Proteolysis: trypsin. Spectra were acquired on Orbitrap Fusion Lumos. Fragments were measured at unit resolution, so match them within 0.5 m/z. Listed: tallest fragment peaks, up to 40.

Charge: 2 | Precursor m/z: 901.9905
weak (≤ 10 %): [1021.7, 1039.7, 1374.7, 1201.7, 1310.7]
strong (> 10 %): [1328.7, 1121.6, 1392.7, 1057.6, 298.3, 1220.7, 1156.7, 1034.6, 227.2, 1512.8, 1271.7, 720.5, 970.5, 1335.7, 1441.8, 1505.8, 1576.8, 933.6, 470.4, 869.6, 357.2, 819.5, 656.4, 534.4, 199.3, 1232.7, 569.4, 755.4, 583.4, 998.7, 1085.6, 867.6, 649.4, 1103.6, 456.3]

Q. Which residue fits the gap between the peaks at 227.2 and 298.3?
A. Observed difference: 71.1. Matching residue: alanine (A). Residue mass: 71.0.

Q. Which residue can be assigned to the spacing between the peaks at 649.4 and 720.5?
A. The spacing of 71.1 matches alanine (A), whose residue mass is 71.0.

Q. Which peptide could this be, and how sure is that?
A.
  ILALGDVSTNVADM(ox)LVR [99%]

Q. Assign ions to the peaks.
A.
199.3 → a2
227.2 → b2
298.3 → b3
534.4 → y4
583.4 → b6
649.4 → y5
720.5 → y6
819.5 → y7
933.6 → y8
1034.6 → y9
1103.6 → y10-H2O
1121.6 → y10
1220.7 → y11
1335.7 → y12
1374.7 → y13-H2O
1392.7 → y13
1505.8 → y14
1512.8 → b15-NH3
1576.8 → y15